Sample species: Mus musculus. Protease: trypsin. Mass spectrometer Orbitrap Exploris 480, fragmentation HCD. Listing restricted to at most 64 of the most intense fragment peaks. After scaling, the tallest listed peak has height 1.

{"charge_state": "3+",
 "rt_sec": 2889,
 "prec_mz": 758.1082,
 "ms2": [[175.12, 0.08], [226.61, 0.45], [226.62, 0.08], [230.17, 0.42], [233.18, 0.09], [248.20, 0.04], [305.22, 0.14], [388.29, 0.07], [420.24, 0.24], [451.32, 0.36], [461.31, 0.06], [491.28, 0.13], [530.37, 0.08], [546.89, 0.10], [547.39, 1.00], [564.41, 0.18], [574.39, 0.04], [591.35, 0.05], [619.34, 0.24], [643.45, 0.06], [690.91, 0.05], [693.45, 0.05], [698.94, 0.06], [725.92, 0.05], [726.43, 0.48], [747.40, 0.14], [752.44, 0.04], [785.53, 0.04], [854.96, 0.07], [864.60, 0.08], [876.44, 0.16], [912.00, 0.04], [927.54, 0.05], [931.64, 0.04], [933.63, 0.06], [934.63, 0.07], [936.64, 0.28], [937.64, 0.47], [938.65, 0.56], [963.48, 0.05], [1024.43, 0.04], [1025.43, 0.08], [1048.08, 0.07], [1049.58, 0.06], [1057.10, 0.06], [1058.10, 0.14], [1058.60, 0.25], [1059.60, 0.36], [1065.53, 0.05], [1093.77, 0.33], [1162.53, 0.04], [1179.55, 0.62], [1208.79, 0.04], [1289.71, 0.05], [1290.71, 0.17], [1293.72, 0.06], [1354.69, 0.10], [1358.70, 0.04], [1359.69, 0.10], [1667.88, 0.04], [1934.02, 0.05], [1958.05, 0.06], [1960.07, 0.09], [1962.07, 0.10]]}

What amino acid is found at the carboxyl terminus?
The residue is lysine (K).

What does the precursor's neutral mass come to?
2271.303 Da [(m/z − 1.00728) × 3].

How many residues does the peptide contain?
The peptide has 12 residues.

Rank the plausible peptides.
(tmtpro)-DAQQESTDPK(tmtpro)IK(tmtpro) (prob. 0.99)

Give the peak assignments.
451.32 y1 | 564.41 y2 | 1093.77 y4 | 547.39 y4(2+) | 1208.79 y5 | 698.94 y7(2+) | 420.24 b1 | 491.28 b2 | 619.34 b3 | 747.40 b4 | 876.44 b5 | 963.48 b6 | 1179.55 b8 | 854.96 b10(2+) | 1162.53 b8-NH3 | 591.35 a3 | 752.44 prec-NH3(3+) | 643.45 internal-PK(tmtpro)I | 305.22 tag ion

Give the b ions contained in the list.
b1, b2, b3, b4, b5, b6, b8 and b10.

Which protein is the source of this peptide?
Biorientation of chromosomes in cell division protein 1-like 1 (Bod1l, E9Q6J5), residues 304 to 315.

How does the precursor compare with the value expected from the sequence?
Theoretical m/z = 758.1037, thus error = +6.0 ppm.